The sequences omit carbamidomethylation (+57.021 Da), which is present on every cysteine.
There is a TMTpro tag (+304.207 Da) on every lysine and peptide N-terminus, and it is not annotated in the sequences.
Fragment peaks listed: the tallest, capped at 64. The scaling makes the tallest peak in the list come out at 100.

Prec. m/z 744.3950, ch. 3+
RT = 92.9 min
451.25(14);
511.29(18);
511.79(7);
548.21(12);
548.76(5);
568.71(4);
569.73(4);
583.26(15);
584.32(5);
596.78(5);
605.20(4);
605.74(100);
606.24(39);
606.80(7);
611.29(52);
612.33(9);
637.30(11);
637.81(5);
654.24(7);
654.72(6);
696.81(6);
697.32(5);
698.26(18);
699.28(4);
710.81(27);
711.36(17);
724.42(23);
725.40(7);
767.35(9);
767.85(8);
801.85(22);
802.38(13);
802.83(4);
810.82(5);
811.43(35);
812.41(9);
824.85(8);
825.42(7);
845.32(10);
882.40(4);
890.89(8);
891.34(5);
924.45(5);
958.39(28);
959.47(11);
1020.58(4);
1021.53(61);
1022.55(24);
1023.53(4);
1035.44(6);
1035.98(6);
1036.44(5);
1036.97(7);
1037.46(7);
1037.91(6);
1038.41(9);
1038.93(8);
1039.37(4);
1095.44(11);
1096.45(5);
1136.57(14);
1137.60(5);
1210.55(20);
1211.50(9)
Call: YN(deam)DFLHDPLSLCK
Certainty: 0.98
Modified residues: deamidation on N2; Monoisotopic mass: 2230.1589 Da; Mass error: +1.9 ppm; Intensity explained: 75%; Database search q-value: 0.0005; Stretches of unproven order: Y1-N2
Fragment ions: 451.25 y1, 611.29 y2, 724.42 y3, 811.43 y4, 924.45 y5, 1021.53 y6, 511.29 y6++, 1136.57 y7, 568.71 y7++, 637.30 y8++, 767.35 y10++, 824.85 y11++, 583.26 b2, 698.26 b3, 845.32 b4, 958.39 b5, 1095.44 b6, 548.21 b6++, 1210.55 b7, 605.74 b7++, 654.24 b8++, 710.81 b9++, 810.82 b11++, 890.89 b12++, 801.85 b11-H2O++, 584.32 b2 iso1, 612.33 y2 iso1, 699.28 b3 iso1, 725.40 y3 iso1, 812.41 y4 iso1, 959.47 b5 iso1, 1022.55 y6 iso1, 1096.45 b6 iso1, 1137.60 y7 iso1, 1211.50 b7 iso1

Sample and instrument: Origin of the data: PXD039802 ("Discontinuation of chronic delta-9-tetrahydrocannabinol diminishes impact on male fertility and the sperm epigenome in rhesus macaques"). The sample originates from Macaca mulatta. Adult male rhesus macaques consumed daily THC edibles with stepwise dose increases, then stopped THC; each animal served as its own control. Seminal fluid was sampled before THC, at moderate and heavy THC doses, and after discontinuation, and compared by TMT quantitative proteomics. Conditions of this sample: run type: fraction series; material: seminal fluid; mixed conditions: pre-THC, moderate THC, heavy THC and post-discontinuation samples plus pooled reference. The peptides result from digestion with trypsin. Data acquired on Orbitrap Fusion. Expect fragment mass errors of up to 0.5 m/z.